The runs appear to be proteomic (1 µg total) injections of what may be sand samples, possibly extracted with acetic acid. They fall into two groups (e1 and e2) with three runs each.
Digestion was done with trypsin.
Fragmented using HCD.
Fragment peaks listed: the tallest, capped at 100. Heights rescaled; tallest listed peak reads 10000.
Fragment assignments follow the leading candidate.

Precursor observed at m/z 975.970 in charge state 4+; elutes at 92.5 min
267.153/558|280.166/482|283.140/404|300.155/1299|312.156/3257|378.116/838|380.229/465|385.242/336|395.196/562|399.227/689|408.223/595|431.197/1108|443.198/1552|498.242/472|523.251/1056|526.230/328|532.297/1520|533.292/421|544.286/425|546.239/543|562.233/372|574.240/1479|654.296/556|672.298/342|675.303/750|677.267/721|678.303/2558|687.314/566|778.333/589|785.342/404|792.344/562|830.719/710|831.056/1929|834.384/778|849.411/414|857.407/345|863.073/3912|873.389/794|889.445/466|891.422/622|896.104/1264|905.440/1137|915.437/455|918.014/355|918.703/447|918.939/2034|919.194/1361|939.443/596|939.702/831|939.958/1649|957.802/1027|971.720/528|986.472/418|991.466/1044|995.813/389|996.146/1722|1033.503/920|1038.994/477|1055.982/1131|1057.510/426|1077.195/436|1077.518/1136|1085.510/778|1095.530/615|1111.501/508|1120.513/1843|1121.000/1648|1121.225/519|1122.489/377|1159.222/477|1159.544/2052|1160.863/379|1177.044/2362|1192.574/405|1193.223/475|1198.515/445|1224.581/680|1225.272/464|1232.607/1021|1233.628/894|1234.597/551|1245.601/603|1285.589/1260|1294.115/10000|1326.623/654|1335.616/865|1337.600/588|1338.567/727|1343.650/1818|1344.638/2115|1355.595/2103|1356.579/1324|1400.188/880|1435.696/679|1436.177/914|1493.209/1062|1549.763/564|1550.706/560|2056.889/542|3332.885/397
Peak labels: [(532.297, "y4"), (1355.595, "y12"), (678.303, "y12++"), (792.344, "y14++ +ID"), (905.440, "y16++ +II"), (991.466, "y18++ +GD"), (1055.982, "y19++ +E"), (1120.513, "y20++ +E"), (1177.044, "y21++ +L"), (1245.601, "y22++ +H"), (830.719, "y22+++"), (1294.115, "y23++ +P"), (863.073, "y23+++"), (1343.650, "y24++ +V"), (896.104, "y24+++"), (1400.188, "y25++ +I"), (1435.696, "y26++ +A"), (1493.209, "y27++ +D"), (995.813, "y27+++"), (1549.763, "y28++ +I"), (1033.503, "y28+++"), (1077.195, "y29+++ +M"), (1159.222, "y31+++ +DM"), (1224.581, "y33+++ +PV"), (672.298, "b7"), (1337.600, "y12-H2O"), (1338.567, "y12-NH3"), (1111.501, "y20-H2O++"), (1285.589, "y23-NH3++"), (408.223, "b5-H2O"), (523.251, "b6-H2O"), (654.296, "b7-H2O"), (785.342, "b8-H2O"), (971.720, "parent-NH3++++"), (300.155, "internal IDA"), (312.156, "internal PVD"), (378.116, "internal DMM"), (399.227, "internal DAIV"), (431.197, "internal MIDA"), (443.198, "internal PVDM"), (574.240, "internal PVDMM"), (831.056, "y22+++ isotope")]
Putative IDs:
  AGTPVDMMIDAIVPHLEEGDIIIDGGNSEYTDSNRR: near certain
Modifications: none; Elemental formula: C164H262N46O60S2; Calculated mass: 3899.8306 Da; Explained intensity: 58%; Cleavages seen: 18 of 35